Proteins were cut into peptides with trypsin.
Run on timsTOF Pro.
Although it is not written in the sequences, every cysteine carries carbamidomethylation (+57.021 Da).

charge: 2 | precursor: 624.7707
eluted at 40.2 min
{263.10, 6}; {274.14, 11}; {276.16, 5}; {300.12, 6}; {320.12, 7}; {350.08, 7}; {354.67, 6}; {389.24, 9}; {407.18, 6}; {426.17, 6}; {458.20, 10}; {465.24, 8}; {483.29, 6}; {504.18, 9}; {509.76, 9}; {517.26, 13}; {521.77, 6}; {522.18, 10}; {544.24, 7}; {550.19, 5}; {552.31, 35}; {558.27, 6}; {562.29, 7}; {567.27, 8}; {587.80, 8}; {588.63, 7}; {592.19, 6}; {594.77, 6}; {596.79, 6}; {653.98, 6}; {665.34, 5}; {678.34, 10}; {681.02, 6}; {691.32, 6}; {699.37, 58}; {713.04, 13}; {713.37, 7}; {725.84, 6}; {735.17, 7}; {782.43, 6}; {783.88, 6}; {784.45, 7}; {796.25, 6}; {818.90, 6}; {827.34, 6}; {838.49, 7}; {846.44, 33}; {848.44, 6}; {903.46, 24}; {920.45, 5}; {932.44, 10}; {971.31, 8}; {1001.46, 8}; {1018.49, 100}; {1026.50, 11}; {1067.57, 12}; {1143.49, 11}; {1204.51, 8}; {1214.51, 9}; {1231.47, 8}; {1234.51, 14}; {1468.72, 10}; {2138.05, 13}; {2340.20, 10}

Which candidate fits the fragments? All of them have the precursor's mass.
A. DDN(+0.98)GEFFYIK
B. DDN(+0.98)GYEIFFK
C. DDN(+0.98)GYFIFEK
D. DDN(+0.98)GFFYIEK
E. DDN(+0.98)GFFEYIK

Answer: D

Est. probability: 0.99
Interpreted peaks: 276.16 y2 +EK, 389.24 y3 +I, 552.31 y4 +Y, 699.37 y5 +F, 846.44 y6 +F, 903.46 y7 +G, 1018.49 y8 +N(+0.98), 567.27 y9++ +D, 1001.46 y8-NH3